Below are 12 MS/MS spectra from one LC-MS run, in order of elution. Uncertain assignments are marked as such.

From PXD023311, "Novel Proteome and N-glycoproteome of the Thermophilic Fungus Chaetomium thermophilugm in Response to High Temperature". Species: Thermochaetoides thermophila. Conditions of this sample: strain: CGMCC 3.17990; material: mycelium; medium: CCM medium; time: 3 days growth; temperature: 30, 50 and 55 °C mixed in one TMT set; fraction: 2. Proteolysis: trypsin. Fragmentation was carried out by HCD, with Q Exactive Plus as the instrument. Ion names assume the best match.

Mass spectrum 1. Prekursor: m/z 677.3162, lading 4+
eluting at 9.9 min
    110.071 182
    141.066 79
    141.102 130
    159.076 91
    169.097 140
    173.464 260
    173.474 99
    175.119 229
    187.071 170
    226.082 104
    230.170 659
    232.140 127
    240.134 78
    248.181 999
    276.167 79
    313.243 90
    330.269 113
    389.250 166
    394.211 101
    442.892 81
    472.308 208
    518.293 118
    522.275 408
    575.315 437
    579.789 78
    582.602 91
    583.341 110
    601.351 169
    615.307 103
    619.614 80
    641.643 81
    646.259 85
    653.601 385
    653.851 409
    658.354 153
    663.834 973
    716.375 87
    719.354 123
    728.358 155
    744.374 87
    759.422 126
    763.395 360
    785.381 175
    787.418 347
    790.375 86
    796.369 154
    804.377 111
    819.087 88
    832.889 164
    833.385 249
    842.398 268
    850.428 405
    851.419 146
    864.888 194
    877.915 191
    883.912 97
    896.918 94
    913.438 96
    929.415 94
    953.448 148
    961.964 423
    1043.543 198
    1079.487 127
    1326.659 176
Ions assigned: 110.07 -> Imm-H | 175.12 -> y1 | 230.17 -> tag ion | 276.17 -> y2 | 389.25 -> y3 | 518.29 -> y4 | 575.32 -> y5 | 619.61 -> b15+++ | 658.35 -> y6-H2O | 763.40 -> y7 | 850.43 -> y8 | 864.89 -> b14++
Assignment: [TMT6plex]-M[Oxidation]GDHC[Carbamidomethyl]TSDRPTPAGQSSTGEITR
Estimated probability: 90%

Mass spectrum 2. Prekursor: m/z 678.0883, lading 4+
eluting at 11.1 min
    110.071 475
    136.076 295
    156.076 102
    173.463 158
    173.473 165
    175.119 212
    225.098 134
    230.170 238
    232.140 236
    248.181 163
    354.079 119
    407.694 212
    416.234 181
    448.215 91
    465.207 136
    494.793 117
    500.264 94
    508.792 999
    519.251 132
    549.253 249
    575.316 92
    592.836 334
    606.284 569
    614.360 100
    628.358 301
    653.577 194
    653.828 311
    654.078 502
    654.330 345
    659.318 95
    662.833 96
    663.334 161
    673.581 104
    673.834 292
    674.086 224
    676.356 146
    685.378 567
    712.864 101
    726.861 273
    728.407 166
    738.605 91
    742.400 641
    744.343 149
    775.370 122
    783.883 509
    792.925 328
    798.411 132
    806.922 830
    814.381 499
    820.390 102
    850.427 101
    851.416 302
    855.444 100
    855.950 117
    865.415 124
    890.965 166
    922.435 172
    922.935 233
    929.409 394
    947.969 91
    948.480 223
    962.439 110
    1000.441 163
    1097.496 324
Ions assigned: 110.07 -> Imm-H | 175.12 -> y1 | 230.17 -> tag ion | 232.14 -> y2 | 407.69 -> y8++ | 416.23 -> b2 | 448.22 -> y4 | 465.21 -> y9++ | 508.79 -> b5++ | 519.25 -> y5 | 549.25 -> y11++ | 592.84 -> b7++ | 606.28 -> y6 | 628.36 -> b8++ | 659.32 -> b4 | 673.58 -> prec-H2O++++ | 673.83 -> prec-NH3++++ | 674.09 -> prec-NH3++++ isotope | 685.38 -> b9++ | 742.40 -> b10++ | 798.41 -> b11-NH3++ | 806.92 -> b11++ | 814.38 -> y8 | 855.44 -> b12++ | 855.95 -> b12++ isotope | 890.97 -> b13++ | 929.41 -> y9 | 948.48 -> b14++ | 1000.44 -> y10 | 1097.50 -> y11
Assignment: [TMT6plex]-ADENK[TMT6plex]PAANNEPADHASASEGR
Estimated probability: 99%

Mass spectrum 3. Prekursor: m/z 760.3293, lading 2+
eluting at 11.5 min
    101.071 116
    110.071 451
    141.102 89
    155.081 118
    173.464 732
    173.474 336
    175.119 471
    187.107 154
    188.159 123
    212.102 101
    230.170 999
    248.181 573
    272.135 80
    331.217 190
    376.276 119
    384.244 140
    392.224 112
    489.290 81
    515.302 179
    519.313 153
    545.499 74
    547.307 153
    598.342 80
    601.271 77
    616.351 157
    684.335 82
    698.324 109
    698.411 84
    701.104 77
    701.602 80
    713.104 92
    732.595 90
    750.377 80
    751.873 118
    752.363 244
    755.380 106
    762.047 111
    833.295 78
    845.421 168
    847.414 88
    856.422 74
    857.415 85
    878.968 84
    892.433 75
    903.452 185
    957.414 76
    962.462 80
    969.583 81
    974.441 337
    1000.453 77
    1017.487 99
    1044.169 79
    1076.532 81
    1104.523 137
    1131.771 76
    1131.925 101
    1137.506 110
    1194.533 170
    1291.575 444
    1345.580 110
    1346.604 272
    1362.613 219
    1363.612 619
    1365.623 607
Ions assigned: none made
Assignment: unidentified

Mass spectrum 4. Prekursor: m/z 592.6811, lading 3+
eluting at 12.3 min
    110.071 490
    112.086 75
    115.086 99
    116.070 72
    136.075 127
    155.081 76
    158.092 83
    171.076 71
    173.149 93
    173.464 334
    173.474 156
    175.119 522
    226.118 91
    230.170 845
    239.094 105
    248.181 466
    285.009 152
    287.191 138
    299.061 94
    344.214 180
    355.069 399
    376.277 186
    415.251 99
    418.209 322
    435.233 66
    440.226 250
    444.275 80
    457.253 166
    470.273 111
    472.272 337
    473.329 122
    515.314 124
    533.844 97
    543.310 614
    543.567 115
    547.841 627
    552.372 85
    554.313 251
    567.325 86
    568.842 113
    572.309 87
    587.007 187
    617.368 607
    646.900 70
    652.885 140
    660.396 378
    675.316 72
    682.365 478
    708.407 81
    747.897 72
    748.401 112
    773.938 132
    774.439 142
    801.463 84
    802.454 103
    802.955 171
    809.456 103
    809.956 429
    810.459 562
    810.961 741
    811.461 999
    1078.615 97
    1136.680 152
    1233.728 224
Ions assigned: 112.09 -> Imm-R-NH3 | 158.09 -> y1-NH3 | 175.12 -> y1 | 230.17 -> tag ion | 344.21 -> b1 | 440.23 -> y4-NH3 | 444.28 -> a2 | 457.25 -> y4 | 472.27 -> b2 | 515.31 -> a3 | 543.31 -> b3 | 547.84 -> b6++ | 552.37 -> int(PPK[TMT6plex]) | 568.84 -> y8++ | 587.01 -> prec-NH3+++ | 617.37 -> y9++ | 652.89 -> y10++ | 660.40 -> b8++ | 682.37 -> y6 | 708.41 -> y11-NH3++ | 801.46 -> b11++ | 1136.68 -> y8 | 1233.73 -> y9
Assignment: [TMT6plex]-NQAPPK[TMT6plex]PQPGQR
Estimated probability: 99%

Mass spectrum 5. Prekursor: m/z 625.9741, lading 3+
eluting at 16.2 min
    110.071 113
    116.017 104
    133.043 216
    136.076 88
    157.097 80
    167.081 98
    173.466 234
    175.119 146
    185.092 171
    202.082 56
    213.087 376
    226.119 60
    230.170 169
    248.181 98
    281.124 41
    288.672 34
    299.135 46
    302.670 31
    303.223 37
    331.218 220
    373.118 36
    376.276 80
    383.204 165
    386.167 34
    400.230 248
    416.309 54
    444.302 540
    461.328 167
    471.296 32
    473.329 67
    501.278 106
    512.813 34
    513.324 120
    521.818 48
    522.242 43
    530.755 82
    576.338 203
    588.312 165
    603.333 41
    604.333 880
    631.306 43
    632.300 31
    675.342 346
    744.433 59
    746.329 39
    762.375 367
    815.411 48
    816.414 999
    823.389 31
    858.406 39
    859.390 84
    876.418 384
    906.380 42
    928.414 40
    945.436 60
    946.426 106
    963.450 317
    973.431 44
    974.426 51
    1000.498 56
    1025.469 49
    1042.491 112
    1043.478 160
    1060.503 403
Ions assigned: 133.04 -> Imm-C(cam) | 157.10 -> int(PS-CO) | 167.08 -> int(PS-H2O) | 175.12 -> y1 | 185.09 -> int(PS) | 202.08 -> int(SN) | 213.09 -> int(PD) | 226.12 -> int(PQ) | 230.17 -> tag ion | 281.12 -> int(PSN-H2O) | 299.14 -> int(PSN) | 303.22 -> a1 | 331.22 -> b1 | 373.12 -> int(C[Carbamidomethyl]PD) | 383.20 -> y3-NH3 | 386.17 -> int(PSNS) | 400.23 -> y3 | 416.31 -> a2 | 444.30 -> b2 | 501.28 -> y4 | 522.24 -> y10-NH3++ | 530.76 -> y10++ | 576.34 -> a3 | 588.31 -> y5 | 604.33 -> b3 | 675.34 -> y6 | 762.38 -> y7 | 816.41 -> b5 | 858.41 -> y8-H2O | 859.39 -> y8-NH3 | 876.42 -> y8 | 945.44 -> y9-H2O | 946.43 -> y9-NH3 | 963.45 -> y9 | 1000.50 -> b7 | 1042.49 -> y10-H2O | 1043.48 -> y10-NH3 | 1060.50 -> y10
Assignment: [TMT6plex]-TLC[Carbamidomethyl]PDPSNSSSTPQR
Estimated probability: 99%

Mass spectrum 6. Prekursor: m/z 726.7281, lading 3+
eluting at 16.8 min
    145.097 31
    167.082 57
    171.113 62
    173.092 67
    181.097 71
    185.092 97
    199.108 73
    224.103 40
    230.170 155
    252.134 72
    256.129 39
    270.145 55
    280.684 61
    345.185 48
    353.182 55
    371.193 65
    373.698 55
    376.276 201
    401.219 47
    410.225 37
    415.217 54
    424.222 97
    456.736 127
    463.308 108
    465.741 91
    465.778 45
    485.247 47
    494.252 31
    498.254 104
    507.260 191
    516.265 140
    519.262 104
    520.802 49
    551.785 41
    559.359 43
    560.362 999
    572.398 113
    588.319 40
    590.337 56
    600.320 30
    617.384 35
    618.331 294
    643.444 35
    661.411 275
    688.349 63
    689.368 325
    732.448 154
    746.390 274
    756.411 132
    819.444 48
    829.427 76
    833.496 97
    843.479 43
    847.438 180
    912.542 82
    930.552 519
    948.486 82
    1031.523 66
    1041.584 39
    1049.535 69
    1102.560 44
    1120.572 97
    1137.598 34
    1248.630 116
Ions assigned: 145.10 -> int(TA-CO) | 167.08 -> int(PS-H2O) | 171.11 -> int(VA) | 173.09 -> int(TA) | 181.10 -> int(PT-H2O) | 185.09 -> int(PS) | 199.11 -> int(PT) | 230.17 -> tag ion | 252.13 -> int(PTA-H2O) | 270.15 -> int(PTA) | 280.68 -> y3++ | 371.19 -> int(PTAT) | 376.28 -> y1 | 463.31 -> y2 | 465.78 -> y7++ | 519.26 -> b3 | 520.80 -> y8-H2O++ | 560.36 -> y3 | 590.34 -> a4 | 600.32 -> b4-H2O | 618.33 -> b4 | 661.41 -> y4 | 689.37 -> b5 | 732.45 -> y5 | 746.39 -> b6 | 819.44 -> a7 | 829.43 -> b7-H2O | 833.50 -> y6 | 847.44 -> b7 | 912.54 -> y7-H2O | 930.55 -> y7 | 948.49 -> b8 | 1031.52 -> b9-H2O | 1041.58 -> y8-NH3 | 1049.54 -> b9 | 1102.56 -> b10-H2O | 1120.57 -> b10 | 1248.63 -> b11
Assignment: [TMT6plex]-DSSVAGTTTAQPTATPSK[TMT6plex]
Estimated probability: 99%

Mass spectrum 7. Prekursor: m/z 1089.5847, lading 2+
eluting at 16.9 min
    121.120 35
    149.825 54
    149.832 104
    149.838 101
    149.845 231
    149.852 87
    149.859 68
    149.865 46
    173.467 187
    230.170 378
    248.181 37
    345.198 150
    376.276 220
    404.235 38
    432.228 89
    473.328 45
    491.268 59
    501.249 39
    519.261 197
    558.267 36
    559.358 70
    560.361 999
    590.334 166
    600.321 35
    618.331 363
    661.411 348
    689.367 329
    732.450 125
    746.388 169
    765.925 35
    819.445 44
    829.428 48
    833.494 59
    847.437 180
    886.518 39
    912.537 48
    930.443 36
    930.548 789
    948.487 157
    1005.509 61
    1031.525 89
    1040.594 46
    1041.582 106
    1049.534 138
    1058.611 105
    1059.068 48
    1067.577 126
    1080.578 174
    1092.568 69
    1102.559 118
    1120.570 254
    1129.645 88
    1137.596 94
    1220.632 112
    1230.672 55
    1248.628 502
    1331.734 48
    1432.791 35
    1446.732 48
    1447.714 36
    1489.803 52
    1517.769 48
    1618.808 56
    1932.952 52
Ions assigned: 230.17 -> tag ion | 345.20 -> b1 | 376.28 -> y1 | 404.24 -> a2 | 432.23 -> b2 | 491.27 -> a3 | 501.25 -> b3-H2O | 519.26 -> b3 | 560.36 -> y3 | 590.33 -> a4 | 600.32 -> b4-H2O | 618.33 -> b4 | 661.41 -> y4 | 689.37 -> b5 | 732.45 -> y5 | 746.39 -> b6 | 819.45 -> a7 | 829.43 -> b7-H2O | 833.49 -> y6 | 847.44 -> b7 | 912.54 -> y7-H2O | 930.55 -> y7 | 948.49 -> b8 | 1031.53 -> b9-H2O | 1040.59 -> y8-H2O | 1041.58 -> y8-NH3 | 1049.53 -> b9 | 1058.61 -> y8 | 1080.58 -> prec-H2O++ | 1092.57 -> a10 | 1102.56 -> b10-H2O | 1120.57 -> b10 | 1129.65 -> y9 | 1220.63 -> a11 | 1248.63 -> b11 | 1331.73 -> y11 | 1432.79 -> y12 | 1446.73 -> b13 | 1489.80 -> y13 | 1517.77 -> b14 | 1618.81 -> b15
Assignment: [TMT6plex]-DSSVAGTTTAQPTATPSK[TMT6plex]
Estimated probability: 99%

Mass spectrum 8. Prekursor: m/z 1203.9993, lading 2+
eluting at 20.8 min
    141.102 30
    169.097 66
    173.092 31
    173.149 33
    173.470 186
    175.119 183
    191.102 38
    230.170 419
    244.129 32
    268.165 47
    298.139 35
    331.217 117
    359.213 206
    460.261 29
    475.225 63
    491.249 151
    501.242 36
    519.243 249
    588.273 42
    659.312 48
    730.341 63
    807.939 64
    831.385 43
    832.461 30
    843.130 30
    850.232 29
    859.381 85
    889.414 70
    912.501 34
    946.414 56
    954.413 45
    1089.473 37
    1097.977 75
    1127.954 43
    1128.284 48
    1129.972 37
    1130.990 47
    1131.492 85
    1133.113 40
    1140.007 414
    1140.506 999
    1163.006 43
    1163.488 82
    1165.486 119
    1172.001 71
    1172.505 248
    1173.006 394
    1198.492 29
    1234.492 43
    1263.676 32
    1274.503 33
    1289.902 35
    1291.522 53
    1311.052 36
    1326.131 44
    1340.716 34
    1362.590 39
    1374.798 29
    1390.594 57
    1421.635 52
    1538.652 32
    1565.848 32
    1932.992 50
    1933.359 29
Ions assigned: 175.12 -> y1 | 230.17 -> tag ion | 331.22 -> a1 | 359.21 -> b1 | 491.25 -> a2 | 501.24 -> y4-CH4SO | 519.24 -> b2 | 588.27 -> y5-CH4SO | 659.31 -> y6-CH4SO | 730.34 -> b4 | 831.39 -> a5 | 859.38 -> b5 | 946.41 -> b6 | 1172.00 -> prec-CH4SO++ | 1274.50 -> b10-NH3 | 1291.52 -> b10 | 1362.59 -> a11 | 1390.59 -> b11
Assignment: [TMT6plex]-EC[Carbamidomethyl]PNESC[Carbamidomethyl]GAGVFM[Oxidation]ASM[Oxidation]QDR
Estimated probability: 99%

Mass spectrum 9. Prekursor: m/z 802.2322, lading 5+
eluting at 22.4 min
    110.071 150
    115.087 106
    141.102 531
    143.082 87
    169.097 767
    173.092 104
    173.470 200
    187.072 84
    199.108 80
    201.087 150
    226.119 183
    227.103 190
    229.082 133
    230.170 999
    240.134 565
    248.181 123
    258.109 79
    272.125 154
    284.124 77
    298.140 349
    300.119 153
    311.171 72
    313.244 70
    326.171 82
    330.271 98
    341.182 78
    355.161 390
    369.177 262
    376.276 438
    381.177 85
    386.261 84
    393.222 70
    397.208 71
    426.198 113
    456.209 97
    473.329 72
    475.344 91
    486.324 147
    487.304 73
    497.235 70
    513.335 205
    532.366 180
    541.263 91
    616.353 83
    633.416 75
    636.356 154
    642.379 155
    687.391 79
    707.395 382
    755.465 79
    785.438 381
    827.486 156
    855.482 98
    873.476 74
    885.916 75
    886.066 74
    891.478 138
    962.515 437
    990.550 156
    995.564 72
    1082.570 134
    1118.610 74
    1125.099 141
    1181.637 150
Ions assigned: none made
Assignment: unassigned

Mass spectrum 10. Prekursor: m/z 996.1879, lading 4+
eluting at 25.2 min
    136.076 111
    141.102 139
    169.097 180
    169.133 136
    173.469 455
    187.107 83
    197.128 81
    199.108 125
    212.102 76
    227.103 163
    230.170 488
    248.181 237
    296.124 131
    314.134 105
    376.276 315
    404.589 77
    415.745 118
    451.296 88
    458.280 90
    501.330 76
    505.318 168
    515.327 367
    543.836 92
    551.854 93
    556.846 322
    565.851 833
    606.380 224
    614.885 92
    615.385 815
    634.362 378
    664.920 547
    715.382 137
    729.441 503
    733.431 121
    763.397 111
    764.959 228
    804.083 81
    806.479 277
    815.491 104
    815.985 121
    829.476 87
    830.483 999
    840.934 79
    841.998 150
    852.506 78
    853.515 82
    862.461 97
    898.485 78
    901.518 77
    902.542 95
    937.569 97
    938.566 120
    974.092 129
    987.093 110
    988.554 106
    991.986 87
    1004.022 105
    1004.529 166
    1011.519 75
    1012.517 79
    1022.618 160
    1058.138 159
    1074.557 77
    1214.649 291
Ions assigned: none made
Assignment: none found

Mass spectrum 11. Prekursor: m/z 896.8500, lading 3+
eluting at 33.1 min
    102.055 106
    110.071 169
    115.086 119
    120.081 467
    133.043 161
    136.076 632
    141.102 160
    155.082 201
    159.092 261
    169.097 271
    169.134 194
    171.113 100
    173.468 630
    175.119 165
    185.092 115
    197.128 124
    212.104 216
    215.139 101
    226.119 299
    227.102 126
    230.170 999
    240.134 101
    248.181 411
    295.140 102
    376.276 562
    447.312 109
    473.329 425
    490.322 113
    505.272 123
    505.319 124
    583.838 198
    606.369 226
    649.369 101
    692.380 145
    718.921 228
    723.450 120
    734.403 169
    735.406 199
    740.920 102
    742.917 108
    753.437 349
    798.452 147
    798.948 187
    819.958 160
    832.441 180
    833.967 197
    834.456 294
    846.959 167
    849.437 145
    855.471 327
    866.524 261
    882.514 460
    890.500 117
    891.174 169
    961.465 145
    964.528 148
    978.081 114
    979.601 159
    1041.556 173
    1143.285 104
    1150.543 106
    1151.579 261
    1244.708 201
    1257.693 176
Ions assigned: none made
Assignment: no peptide assigned

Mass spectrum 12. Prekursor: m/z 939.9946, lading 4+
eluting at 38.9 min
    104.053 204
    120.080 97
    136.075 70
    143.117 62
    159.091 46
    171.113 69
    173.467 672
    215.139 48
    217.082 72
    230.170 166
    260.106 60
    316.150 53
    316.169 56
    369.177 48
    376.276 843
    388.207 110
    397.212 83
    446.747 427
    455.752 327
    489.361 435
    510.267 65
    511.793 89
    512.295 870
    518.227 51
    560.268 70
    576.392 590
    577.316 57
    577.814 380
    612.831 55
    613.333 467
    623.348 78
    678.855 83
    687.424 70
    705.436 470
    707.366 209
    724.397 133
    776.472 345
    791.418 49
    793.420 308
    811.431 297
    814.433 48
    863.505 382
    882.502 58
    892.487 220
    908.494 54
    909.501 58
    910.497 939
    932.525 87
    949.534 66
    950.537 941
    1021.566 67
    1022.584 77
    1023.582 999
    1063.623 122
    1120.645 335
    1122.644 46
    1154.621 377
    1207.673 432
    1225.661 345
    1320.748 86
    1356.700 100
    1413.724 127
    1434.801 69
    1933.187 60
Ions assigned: none made
Assignment: no reliable match